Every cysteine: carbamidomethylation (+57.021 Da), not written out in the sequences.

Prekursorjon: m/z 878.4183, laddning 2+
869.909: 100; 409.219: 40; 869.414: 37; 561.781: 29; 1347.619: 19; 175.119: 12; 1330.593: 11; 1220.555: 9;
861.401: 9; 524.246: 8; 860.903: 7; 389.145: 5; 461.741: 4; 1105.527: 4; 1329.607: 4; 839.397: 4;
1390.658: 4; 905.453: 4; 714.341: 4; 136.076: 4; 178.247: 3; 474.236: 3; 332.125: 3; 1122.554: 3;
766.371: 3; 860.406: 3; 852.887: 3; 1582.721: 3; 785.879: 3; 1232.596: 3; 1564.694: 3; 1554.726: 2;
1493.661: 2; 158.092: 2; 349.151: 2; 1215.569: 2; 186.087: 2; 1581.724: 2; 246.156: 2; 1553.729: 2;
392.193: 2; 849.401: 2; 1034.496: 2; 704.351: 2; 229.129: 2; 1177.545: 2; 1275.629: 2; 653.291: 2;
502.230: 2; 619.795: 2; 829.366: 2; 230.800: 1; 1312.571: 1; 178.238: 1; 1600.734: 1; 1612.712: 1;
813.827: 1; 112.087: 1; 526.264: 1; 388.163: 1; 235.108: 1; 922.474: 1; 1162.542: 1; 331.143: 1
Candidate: QGYGIDAERLEDYAR
ID confidence: 0.99
Modified residues: none
Explained intensity: 87%
Cleavages seen: 11 of 14
Fragment matches: 869.909 = p-NH3²⁺; 409.219 = y3; 869.414 = p-H2O²⁺; 561.781 = y9²⁺; 1347.619 = b12; 175.119 = y1; 1330.593 = b12-NH3; 1220.555 = y10-NH3; 524.246 = y4; 389.145 = b4-NH3; 461.741 = y7²⁺; 1105.527 = y9-NH3; 1329.607 = b12-H2O; 1390.658 = y12-NH3; 905.453 = y7-NH3; 136.076 = imm(Y); 332.125 = b3-NH3; 1122.554 = y9; 766.371 = y6; 1582.721 = b14 M+1; 785.879 = y13²⁺; 1232.596 = b11; 1564.694 = b14-NH3; 1554.726 = y13-NH3 M+1; 1493.661 = b13-NH3; 158.092 = a2; 349.151 = b3; 1215.569 = b11-NH3; 186.087 = b2; 1581.724 = b14; 246.156 = y2; 1553.729 = y13-NH3; 392.193 = y3-NH3; 1034.496 = y8-NH3; 704.351 = y12²⁺; 229.129 = y2-NH3; 653.291 = y5; 502.230 = b5-NH3; 112.087 = imm(R-NH3); 526.264 = y8²⁺; 388.163 = b4-H2O; 235.108 = int. YA; 922.474 = y7; 331.143 = b3-H2O

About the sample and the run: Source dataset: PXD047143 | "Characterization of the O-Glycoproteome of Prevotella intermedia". The sample analysed here came from Prevotella intermedia ATCC 25611 = DSM 20706. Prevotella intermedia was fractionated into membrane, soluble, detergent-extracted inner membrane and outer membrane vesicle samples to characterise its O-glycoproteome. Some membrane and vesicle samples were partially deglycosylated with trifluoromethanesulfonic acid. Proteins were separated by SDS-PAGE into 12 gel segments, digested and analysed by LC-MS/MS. Conditions of this sample: strain: ATCC 25611. The protease used was trypsin. Setup: Orbitrap Fusion Lumos, HCD.